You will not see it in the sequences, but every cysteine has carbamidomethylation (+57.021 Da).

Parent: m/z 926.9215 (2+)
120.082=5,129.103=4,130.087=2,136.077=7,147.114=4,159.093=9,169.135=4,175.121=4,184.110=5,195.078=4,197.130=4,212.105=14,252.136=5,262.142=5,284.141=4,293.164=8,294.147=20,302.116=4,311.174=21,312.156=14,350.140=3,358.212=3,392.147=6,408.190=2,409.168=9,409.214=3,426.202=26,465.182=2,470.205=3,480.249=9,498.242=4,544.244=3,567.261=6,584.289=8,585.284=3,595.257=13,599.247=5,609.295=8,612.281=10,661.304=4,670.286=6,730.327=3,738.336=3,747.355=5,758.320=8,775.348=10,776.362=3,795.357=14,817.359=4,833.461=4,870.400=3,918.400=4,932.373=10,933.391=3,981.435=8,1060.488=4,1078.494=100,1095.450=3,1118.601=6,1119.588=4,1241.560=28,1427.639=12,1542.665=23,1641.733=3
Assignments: 147.114: y1 +K | 262.142: y2 +D | 409.214: y3 +F | 480.249: y4 +A | 609.295: y5 +E | 738.336: y6 +Q(deam) | 795.357: y7 +G | 981.435: y8 +W | 1078.494: y9 +P | 1241.560: y10 +Y | 1427.639: y11 +W | 1542.665: y12 +D | 1641.733: y13 +V | 212.105: b2 +NP | 311.174: b3 +V | 426.202: b4 +D | 612.281: b5 +W | 775.348: b6 +Y | 129.103: y1-H2O | 130.087: y1-NH3 | 1060.488: y9-H2O | 195.078: b2-NH3 | 293.164: b3-H2O | 294.147: b3-NH3 | 408.190: b4-H2O | 595.257: b5-NH3 | 758.320: b6-NH3 | 184.110: a2 | 584.289: a5 | 747.355: a6 | 918.400: parent-NH3 2+ | 169.135: PV-CO internal | 197.130: PV internal | 284.141: PW internal | 302.116: DW internal | 312.156: PVD internal | 465.182: DWY internal | 470.205: PWGQ(deam) internal | 498.242: PVDW internal | 599.247: PWGQ(deam)E internal | 661.304: PVDWY internal | 670.286: PWGQ(deam)EA internal | 120.082: imm F | 136.077: imm Y | 159.093: imm W
Assignment: NPVDWYPWGQ(deam)EAFDK (confidence 0.99)
PTMs: deamidation on Q10
Molecular formula: C88H113N19O26
Theoretical neutral mass: 1851.8104 Da
Mass error: +9.7 ppm
Intensity explained: 85%
Protein match: Spermatogenesis-associated protein 20 (SPATA20, Q8TB22)
Location: 79-93
Taxon: Homo sapiens
Observed mass: 1851.828 Da

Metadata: In terms of species, the sample is from Homo sapiens. Peptides were fragmented with HCD.